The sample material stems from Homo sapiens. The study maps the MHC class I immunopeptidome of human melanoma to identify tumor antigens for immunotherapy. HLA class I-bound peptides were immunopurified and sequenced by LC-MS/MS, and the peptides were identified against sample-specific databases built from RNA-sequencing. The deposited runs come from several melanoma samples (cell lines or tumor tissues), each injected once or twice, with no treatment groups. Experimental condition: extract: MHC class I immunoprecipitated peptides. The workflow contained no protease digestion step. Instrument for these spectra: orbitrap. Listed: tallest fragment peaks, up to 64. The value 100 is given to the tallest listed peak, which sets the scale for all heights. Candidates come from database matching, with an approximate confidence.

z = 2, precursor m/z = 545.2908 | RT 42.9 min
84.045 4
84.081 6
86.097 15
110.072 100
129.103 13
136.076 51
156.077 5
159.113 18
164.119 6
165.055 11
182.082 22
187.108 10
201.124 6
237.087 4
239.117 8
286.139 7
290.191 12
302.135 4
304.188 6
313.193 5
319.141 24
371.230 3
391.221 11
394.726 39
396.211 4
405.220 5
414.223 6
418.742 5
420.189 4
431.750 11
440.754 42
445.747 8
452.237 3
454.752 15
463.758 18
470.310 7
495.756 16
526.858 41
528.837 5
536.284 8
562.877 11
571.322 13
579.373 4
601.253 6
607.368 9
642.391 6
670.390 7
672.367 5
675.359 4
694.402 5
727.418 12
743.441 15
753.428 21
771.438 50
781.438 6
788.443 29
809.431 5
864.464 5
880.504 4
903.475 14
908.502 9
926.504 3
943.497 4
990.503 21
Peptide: VSDLRVTHY
Confidence in the match: 99%
Other possibilities: none
Mods: none | Theoretical neutral mass: 1088.5615 Da | Precursor error: +5.1 ppm | Explained intensity: 64% | Bond coverage: 8 of 8 | Species: Homo sapiens | Observed mass: 1088.567 Da | Order not fixed by the main ion series: none
Fragment matches:
  182.08 y1
  319.14 y2
  420.19 y3
  675.36 y5
  788.44 y6
  394.73 y6++
  903.48 y7
  452.24 y7++
  990.50 y8
  495.76 y8++
  187.11 b2
  302.14 b3
  571.32 b5
  670.39 b6
  771.44 b7
  908.50 b8
  454.75 b8++
  753.43 b7-H2O
  445.75 b8-H2O++
  159.11 a2
  642.39 a6
  743.44 a7
  880.50 a8
  536.28 p-H2O++
  201.12 internal VT
  239.12 internal TH
  470.31 internal LRVT
  86.10 immonium L/I
  110.07 immonium H
  136.08 immonium Y